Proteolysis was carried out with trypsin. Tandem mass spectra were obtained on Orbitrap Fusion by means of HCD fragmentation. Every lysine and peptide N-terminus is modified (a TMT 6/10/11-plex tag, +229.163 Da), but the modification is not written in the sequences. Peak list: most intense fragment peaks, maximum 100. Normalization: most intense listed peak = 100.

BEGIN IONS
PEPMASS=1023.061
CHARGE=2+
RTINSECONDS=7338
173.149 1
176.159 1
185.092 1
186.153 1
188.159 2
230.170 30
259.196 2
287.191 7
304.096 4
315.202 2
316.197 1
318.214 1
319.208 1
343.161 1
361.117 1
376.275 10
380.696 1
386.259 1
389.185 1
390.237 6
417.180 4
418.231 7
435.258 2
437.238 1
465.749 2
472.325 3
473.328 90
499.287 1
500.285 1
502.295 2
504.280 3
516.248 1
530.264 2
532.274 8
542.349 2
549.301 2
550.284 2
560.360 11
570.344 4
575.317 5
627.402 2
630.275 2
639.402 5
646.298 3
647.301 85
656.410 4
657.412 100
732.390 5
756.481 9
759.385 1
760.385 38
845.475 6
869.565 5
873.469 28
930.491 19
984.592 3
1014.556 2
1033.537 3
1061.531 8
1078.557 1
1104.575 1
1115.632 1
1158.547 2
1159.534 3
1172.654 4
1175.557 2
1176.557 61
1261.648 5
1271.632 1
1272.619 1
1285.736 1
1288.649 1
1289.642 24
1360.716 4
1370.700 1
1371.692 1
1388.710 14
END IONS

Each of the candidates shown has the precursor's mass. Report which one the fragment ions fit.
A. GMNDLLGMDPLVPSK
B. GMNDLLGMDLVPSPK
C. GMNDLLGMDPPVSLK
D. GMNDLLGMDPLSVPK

B fits best.

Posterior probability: 0.99
Matched peaks: y4 657.412 | y2 473.328 | b4 647.301 | b9 1176.557 | b5 760.385 | whole tag 230.170 | b6 873.469 | b10 1289.642 | b7 930.491 | b11 1388.710 | y3 560.360 | y1 376.275 | y5 756.481 | b8 1061.531 | b3 532.274 | b2 418.231 | b1 287.191 | a6 845.475 | a2 390.237 | y6 869.565 | y4-H2O 639.402 | a5 732.390 | a10 1261.648 | internal LGMD 417.180 | internal GMD 304.096 | y9 1172.654 | a11 1360.716 | a8 1033.537 | b9-NH3 1159.534 | y7 984.592 | a3 504.280 | y3-H2O 542.349 | b9-H2O 1158.547 | a1 259.196 | precursor-NH3(2+) 1014.556 | b4-NH3 630.275 | y10 1285.736 | b10-NH3 1272.619 | internal NDL 343.161 | internal PS 185.092 | b11-NH3 1371.692 | y8 1115.632 | b11-H2O 1370.700 | b10-H2O 1271.632 | internal MND 361.117